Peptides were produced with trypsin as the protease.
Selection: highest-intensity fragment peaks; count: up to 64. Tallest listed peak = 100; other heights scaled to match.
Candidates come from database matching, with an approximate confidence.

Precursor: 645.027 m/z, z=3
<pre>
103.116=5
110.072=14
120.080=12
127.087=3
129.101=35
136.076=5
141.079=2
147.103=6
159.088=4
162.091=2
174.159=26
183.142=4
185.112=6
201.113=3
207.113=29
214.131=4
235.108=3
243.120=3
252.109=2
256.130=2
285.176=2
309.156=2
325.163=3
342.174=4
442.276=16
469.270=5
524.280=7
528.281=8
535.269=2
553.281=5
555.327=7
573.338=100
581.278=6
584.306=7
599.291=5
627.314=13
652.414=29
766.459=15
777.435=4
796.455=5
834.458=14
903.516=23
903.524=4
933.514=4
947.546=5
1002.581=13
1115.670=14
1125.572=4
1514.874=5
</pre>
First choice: SFPSGTQILVHNPIPLGR 90%
Mods: none
Intensity explained: 37%
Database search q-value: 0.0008
Measured neutral mass: 1932.059 Da
Residues whose order the peaks leave open: S1-F2, P3-S4, G5-I8, P13-I14, P15-R18
Identified fragments:
110.072: Imm-H
120.080: Imm-F
207.113: a2
214.131: y2-H2O
235.108: b2
442.276: y4
584.306: b11(2+)
652.414: y6
766.459: y7
903.516: y8
1002.581: y9
1115.670: y10
1514.874: y14